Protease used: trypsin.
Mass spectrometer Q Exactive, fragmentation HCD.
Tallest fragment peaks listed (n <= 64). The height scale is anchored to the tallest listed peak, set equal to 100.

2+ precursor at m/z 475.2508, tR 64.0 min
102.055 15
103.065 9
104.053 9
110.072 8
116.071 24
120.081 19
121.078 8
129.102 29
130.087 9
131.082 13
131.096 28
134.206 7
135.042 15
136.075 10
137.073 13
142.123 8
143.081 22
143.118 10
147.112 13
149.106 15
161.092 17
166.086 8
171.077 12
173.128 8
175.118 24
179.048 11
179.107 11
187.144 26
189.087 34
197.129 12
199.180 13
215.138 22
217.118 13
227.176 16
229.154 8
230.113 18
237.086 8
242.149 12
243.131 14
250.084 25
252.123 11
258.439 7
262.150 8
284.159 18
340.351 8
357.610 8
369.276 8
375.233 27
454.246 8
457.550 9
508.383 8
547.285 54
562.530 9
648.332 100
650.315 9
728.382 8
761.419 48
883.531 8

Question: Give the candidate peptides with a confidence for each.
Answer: STITGDLSR
ID confidence: 99%
Next best: none

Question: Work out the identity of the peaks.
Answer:
- a2, 161.092
- b2-18, 171.077
- y1, 175.118
- b2, 189.087
- y2, 262.150
- b3-18, 284.159
- y3, 375.233
- y5, 547.285
- y6, 648.332
- y7, 761.419

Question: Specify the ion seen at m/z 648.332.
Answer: For m/z 648.332, the assignment is y6: the last 6 residues (TGDLSR), charge 1+.

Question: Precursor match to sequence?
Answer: The m/z should be 475.2511 in theory, so the error is -0.6 ppm.

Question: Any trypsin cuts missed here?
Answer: None present.